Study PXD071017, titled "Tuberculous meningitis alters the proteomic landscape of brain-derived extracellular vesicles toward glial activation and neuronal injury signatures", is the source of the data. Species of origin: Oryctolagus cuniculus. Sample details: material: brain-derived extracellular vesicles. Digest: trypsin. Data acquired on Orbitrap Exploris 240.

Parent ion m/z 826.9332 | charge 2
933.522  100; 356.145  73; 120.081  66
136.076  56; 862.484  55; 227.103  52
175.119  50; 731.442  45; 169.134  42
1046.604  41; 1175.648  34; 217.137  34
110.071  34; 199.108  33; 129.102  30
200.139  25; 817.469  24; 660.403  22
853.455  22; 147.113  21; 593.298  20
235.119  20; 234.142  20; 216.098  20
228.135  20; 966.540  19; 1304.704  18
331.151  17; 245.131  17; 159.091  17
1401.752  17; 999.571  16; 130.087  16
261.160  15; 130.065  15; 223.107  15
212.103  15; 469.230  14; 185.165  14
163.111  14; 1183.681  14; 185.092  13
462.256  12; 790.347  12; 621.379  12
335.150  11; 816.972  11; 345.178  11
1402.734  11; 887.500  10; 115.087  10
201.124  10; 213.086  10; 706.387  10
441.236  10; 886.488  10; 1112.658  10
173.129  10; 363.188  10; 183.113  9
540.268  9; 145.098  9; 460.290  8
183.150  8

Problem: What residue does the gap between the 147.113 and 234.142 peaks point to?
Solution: The gap equals 87.029 and corresponds to serine (S), which has a residue mass of 87.032.

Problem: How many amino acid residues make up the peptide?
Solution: The peptide is 14 residues long.

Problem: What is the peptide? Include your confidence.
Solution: LMNTNLIFIMVESK
Match confidence: probable, 90%

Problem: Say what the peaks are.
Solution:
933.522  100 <n/a>; 356.145  73 <n/a>; 120.081  66 <F immonium>
136.076  56 <n/a>; 862.484  55 <n/a>; 227.103  52 <n/a>
175.119  50 <n/a>; 731.442  45 <n/a>; 169.134  42 <n/a>
1046.604  41 <n/a>; 1175.648  34 <y10-H2O>; 217.137  34 <a2>
110.071  34 <n/a>; 199.108  33 <n/a>; 129.102  30 <y1-H2O>
200.139  25 <n/a>; 817.469  24 <n/a>; 660.403  22 <n/a>
853.455  22 <y7>; 147.113  21 <y1>; 593.298  20 <y5>
235.119  20 <n/a>; 234.142  20 <y2>; 216.098  20 <n/a>
228.135  20 <n/a>; 966.540  19 <y8>; 1304.704  18 <n/a>
331.151  17 <n/a>; 245.131  17 <b2>; 159.091  17 <n/a>
1401.752  17 <b12-H2O>; 999.571  16 <n/a>; 130.087  16 <y1-NH3>
261.160  15 <n/a>; 130.065  15 <n/a>; 223.107  15 <n/a>
212.103  15 <n/a>; 469.230  14 <n/a>; 185.165  14 <n/a>
163.111  14 <n/a>; 1183.681  14 <n/a>; 185.092  13 <n/a>
462.256  12 <y4>; 790.347  12 <n/a>; 621.379  12 <n/a>
335.150  11 <n/a>; 816.972  11 <n/a>; 345.178  11 <y3-H2O>
1402.734  11 <b12-NH3>; 887.500  10 <n/a>; 115.087  10 <n/a>
201.124  10 <n/a>; 213.086  10 <n/a>; 706.387  10 <y6>
441.236  10 <n/a>; 886.488  10 <n/a>; 1112.658  10 <n/a>
173.129  10 <n/a>; 363.188  10 <y3>; 183.113  9 <n/a>
540.268  9 <n/a>; 145.098  9 <n/a>; 460.290  8 <n/a>
183.150  8 <n/a>
Likely co-fragmented peptide: YSPEEIAMATVTALR, charge 2, m/z 826.42; its peaks: 175.119 -> y1, 460.290 -> y4, 660.403 -> y6, 731.442 -> y7, 862.484 -> y8, 933.522 -> y9, 1046.604 -> y10